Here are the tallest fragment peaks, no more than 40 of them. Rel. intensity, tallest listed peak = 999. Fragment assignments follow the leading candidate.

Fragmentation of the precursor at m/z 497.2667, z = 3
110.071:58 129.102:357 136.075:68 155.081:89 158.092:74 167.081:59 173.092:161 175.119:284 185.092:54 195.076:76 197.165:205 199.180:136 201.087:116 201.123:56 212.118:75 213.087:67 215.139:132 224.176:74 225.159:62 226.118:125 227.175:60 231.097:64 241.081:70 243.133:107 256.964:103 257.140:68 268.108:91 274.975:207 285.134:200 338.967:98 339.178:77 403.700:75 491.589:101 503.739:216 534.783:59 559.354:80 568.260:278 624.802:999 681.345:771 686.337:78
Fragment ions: y1 +R 175.12; y5++ 339.18; y6++ +E 403.70; y8++ +AE 503.74; y9++ +E 568.26; y10++ +L 624.80; y11++ +L 681.35; y1-NH3 158.09; b2-H2O 224.18; b2-NH3 225.16; prec-NH3+++ 491.59; internal-EA-CO 173.09; internal-LL-CO 199.18; internal-EA 201.09; internal-ET-H2O 213.09; internal-LE-CO 215.14; internal-LL 227.18; internal-ET 231.10; internal-LE 243.13
Ranking:
1. KLLEAEETNMRR (prob. 99%)
Mass error: +4.3 ppm; Measured neutral mass: 1488.778 Da; Stretches of unproven order: A5-E6, T8-R11

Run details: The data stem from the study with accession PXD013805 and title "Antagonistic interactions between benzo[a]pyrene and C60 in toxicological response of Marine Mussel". The sample originates from Mytilus galloprovincialis. The sample: material: digestive gland. Protein digestion was performed with trypsin. Instrument of acquisition: LTQ Orbitrap Velos.